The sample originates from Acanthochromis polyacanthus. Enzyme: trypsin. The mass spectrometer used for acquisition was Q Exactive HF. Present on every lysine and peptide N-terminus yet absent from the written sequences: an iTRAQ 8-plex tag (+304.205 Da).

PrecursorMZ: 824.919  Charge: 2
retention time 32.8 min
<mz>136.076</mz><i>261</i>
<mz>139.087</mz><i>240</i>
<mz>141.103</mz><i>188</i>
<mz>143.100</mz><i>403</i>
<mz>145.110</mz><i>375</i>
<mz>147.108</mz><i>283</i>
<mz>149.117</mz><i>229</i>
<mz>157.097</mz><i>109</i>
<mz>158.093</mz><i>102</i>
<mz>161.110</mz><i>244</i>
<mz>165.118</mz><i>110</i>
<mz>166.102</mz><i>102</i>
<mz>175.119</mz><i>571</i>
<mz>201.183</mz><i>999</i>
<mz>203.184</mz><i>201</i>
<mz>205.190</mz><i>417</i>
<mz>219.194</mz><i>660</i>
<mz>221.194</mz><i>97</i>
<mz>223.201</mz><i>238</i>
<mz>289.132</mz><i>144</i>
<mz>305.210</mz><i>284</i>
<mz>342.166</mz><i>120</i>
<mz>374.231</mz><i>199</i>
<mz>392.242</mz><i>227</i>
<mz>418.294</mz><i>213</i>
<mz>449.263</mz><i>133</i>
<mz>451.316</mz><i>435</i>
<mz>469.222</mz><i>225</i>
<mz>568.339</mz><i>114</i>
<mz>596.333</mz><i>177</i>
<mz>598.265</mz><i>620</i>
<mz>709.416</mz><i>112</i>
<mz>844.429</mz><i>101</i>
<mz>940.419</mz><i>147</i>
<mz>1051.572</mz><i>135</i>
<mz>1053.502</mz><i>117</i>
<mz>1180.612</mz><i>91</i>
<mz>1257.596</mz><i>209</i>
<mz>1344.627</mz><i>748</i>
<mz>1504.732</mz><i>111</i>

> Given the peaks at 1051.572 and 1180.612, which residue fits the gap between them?
Observed 129.040, residue mass 129.043, matched to glutamate (E).

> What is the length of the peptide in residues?
The peptide is 11 residues long.

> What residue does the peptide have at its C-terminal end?
Residue: arginine (R).

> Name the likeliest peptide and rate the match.
1) SGFLNIDEYMR, 99%

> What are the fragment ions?
136.076  Imm-Y
158.093  y1-NH3
175.119  y1
289.132  y2-NH3
305.210  tag ion
392.242  b1
449.263  b2
469.222  y3
568.339  a3
596.333  b3
598.265  y4
709.416  b4
940.419  y7
1051.572  b7
1053.502  y8
1180.612  b8
1257.596  y10

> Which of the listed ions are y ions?
y1, y3, y4, y7, y8 and y10.